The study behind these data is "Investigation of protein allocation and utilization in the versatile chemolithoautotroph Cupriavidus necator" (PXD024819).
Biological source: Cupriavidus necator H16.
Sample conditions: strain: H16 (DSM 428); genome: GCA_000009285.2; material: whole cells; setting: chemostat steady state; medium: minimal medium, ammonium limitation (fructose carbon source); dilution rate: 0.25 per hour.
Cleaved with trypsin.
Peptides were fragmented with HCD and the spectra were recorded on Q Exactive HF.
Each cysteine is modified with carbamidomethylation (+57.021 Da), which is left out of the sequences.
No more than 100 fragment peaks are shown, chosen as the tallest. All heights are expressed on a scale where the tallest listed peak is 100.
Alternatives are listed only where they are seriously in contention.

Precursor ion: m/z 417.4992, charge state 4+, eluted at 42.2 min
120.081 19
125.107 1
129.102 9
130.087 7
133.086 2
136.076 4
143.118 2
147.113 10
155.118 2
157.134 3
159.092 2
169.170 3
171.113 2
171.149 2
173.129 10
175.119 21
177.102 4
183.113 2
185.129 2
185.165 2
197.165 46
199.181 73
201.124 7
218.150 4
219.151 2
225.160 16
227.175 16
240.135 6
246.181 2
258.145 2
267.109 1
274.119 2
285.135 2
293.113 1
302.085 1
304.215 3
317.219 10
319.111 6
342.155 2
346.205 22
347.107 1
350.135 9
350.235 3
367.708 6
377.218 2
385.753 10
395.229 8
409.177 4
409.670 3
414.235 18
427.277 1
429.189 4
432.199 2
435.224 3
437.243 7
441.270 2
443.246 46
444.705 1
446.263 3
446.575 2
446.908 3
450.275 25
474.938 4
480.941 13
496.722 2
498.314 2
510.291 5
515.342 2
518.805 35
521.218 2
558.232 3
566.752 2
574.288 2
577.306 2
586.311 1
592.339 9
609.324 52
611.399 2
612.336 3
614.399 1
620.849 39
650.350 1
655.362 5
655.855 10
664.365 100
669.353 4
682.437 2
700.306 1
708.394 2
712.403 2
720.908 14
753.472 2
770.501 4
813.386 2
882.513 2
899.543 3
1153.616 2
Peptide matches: {"LILSGFHEAALALRR": 0.99}
Modified residues: none | Chemical formula: C76H127N23O19 | Theoretical neutral mass: 1665.9679 Da | Explained intensity: 66% | Bonds covered: 10 of 14 | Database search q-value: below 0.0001 | Organism: Cupriavidus necator | Precursor neutral mass: 1665.968 Da | Residues the ladder does not order: A10-L11, A12-R14
Peaks accounted for:
y1 +R 175.119
y4 +ALR 515.342
y6²⁺ +AL 350.235
y7 +A 770.501
y7²⁺ 385.753
y8 +E 899.543
y8²⁺ 450.275
y9²⁺ +H 518.805
y9³⁺ 346.205
y10²⁺ +F 592.339
y10³⁺ 395.229
y11²⁺ +G 620.849
y11³⁺ 414.235
y12²⁺ +S 664.365
y12³⁺ 443.246
y13²⁺ +L 720.908
y13³⁺ 480.941
b2 +LI 227.175
y3-NH3 427.277
y4-NH3 498.314
y5-NH3 611.399
y6-NH3 682.437
y7-NH3 753.472
y8-NH3 882.513
y8-H2O²⁺ 441.270
y9-NH3²⁺ 510.291
y12-H2O²⁺ 655.362
y12-NH3²⁺ 655.855
a2 199.181
internal AL-CO 157.134
internal LS-CO 173.129
internal LS-H2O 183.113
internal AL 185.129
internal LS 201.124
internal LSG-H2O 240.135
internal LSG 258.145
internal HE 267.109
internal FH 285.135
internal GFH 342.155
internal SGFH 429.189
Imm-F 120.081